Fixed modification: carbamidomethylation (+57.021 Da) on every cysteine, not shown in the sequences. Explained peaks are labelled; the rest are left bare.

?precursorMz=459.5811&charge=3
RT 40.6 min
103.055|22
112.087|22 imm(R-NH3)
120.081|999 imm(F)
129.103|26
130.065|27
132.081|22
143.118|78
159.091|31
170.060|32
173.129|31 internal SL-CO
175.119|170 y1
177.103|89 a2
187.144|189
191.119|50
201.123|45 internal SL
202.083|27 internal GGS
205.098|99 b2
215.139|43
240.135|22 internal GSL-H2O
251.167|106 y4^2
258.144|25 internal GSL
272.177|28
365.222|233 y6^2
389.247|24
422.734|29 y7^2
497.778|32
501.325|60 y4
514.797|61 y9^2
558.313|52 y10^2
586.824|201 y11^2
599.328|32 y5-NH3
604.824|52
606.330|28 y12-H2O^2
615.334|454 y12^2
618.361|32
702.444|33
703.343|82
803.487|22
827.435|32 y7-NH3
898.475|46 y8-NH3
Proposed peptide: FGGSLADLDAVRR (99%)
Mods: none
Precursor error: +0.5 ppm
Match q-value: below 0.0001
From protein: Indole-3-glycerol phosphate synthase (trpC, Q0RFX9)
Position in protein: 95-107
Species: Frankia alni
Neutral mass: 1375.721 Da
Order not shown by the fragments: L5-A6, L8-D9, A10-R12

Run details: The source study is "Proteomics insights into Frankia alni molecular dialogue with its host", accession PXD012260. The sample is from Frankia alni ACN14a. Recorded for this sample: strain: ACN14a. Proteins were subjected to digestion with trypsin. Which instrument? Q Exactive.